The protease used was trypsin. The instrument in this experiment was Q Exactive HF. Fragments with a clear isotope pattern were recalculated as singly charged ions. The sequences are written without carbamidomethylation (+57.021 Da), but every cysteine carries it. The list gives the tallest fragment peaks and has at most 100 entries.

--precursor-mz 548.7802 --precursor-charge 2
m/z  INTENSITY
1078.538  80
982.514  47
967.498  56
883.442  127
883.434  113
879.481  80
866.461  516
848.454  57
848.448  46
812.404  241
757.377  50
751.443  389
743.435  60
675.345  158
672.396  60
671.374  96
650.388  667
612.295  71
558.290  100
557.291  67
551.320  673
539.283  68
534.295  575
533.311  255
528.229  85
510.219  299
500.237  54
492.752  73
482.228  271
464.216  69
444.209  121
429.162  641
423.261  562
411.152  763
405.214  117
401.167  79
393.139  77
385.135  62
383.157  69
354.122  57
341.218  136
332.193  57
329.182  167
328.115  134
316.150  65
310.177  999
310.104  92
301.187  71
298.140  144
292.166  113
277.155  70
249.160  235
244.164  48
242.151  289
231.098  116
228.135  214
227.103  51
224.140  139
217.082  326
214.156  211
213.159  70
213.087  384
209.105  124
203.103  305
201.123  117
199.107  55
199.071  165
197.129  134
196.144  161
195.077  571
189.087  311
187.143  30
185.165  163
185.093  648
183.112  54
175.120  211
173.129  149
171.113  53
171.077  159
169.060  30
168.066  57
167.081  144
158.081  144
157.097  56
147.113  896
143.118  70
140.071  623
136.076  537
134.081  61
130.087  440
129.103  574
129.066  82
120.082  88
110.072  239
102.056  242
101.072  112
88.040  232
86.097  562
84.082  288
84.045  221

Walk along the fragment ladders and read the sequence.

From precursor m/z 548.7802 and charge 2+, the neutral mass comes to 1095.546 Da.

y ladder, starting at 19.018 for water plus a proton, read from the C-terminus:
y1 147.113: +128.095 = K
y2 310.177: +163.064 = Y
y3 423.261: +113.084 = L/I
y4 551.320: +128.059 = Q
y5 650.388: +99.068 = V
y6 751.443: +101.055 = T
y7 866.461: +115.018 = D
Spacing between the final y ion and MH+: 230.09 = perhaps E + T, or M + V (order unknown)

Partial sequence: [230.09 Da]DTVQLYK. Any L could be I.

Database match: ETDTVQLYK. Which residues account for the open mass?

230.09: ET, 230.090 by calculation
The peptide's calculated mass is 1095.545 Da.

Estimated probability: 99%
Matched peaks:
m/z 147.113: y1 +K
m/z 310.177: y2 +Y
m/z 423.261: y3 +L
m/z 551.320: y4 +Q
m/z 650.388: y5 +V
m/z 751.443: y6 +T
m/z 866.461: y7 +D
m/z 231.098: b2 +ET
m/z 129.103: y1-H2O
m/z 130.087: y1-NH3
m/z 292.166: y2-H2O
m/z 533.311: y4-H2O
m/z 534.295: y4-NH3
m/z 848.454: y7-H2O
m/z 213.087: b2-H2O
m/z 328.115: b3-H2O
m/z 429.162: b4-H2O
m/z 528.229: b5-H2O
m/z 102.056: a1
m/z 203.103: a2
m/z 173.129: int. TV-CO
m/z 183.112: int. TV-H2O
m/z 189.087: int. TD-CO
m/z 199.071: int. TD-H2O
m/z 201.123: int. TV
m/z 214.156: int. QL-CO
m/z 217.082: int. TD
m/z 228.135: int. VQ
m/z 242.151: int. QL
m/z 249.160: int. LY-CO
m/z 277.155: int. LY
m/z 298.140: int. DTV-H2O
m/z 316.150: int. DTV
m/z 329.182: int. TVQ
m/z 341.218: int. VQL
m/z 405.214: int. QLY
m/z 444.209: int. DTVQ
m/z 84.045: imm E-H2O
m/z 84.082: imm K-NH3
m/z 86.097: imm L/I
m/z 88.040: imm D
m/z 101.072: imm Q
m/z 136.076: imm Y